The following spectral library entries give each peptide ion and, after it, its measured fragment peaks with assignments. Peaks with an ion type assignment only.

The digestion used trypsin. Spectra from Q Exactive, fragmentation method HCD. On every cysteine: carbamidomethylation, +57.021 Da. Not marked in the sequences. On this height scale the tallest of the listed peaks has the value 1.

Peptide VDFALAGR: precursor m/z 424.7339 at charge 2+
<peaks>
(72.0813 1.000) <imm V>
(86.0968 0.161) <imm L/I>
(88.0396 0.023) <imm D>
(120.0805 0.740) <imm F>
(157.1331 0.012) <internal AL-CO>
(175.1185 0.090) <y1+>
(185.1273 0.014) <internal AL>
(187.1069 0.302) <a2+>
(191.1166 0.128) <internal FA-CO>
(215.1012 0.391) <b2+>
(219.1122 0.120) <internal FA>
(232.1390 0.068) <y2+>
(235.1064 0.060) <internal DF-CO>
(263.1017 0.044) <internal DF>
(286.1478 0.025) <y3-NH3+>
(303.1763 0.262) <y3+>
(317.6864 0.020) <y6++>
(332.1945 0.015) <internal FAL>
(334.1378 0.058) <internal DFA>
(362.1696 0.092) <b3+>
(416.2599 0.544) <y4+>
(487.2968 0.480) <y5+>
(634.3640 0.585) <y6+>
(749.3899 0.313) <y7+>
</peaks>
Probability correct: 99%

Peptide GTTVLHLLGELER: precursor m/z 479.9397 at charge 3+
<peaks>
(110.0711 0.451) <imm H>
(131.0810 0.515) <a2+>
(141.0656 0.133) <b2-H2O+>
(159.0758 0.424) <b2+>
(175.1186 0.344) <y1+>
(242.1115 0.206) <b3-H2O+>
(304.1604 0.090) <y2+>
(350.2162 0.125) <internal VLH>
(364.2314 0.186) <internal LHL>
(417.2435 0.231) <y3+>
(451.2654 0.137) <internal TVLH>
(474.2668 0.096) <precursor-NH3+++>
(483.7694 0.790) <y8++>
(540.3106 0.498) <y9++>
(546.2877 0.108) <y4+>
(589.8471 0.215) <y10++>
(640.3678 0.620) <y11++>
(716.3864 1.000) <y6+>
(829.4731 0.724) <y7+>
(966.5334 0.246) <y8+>
(1079.6057 0.083) <y9+>
</peaks>
Probability correct: 99%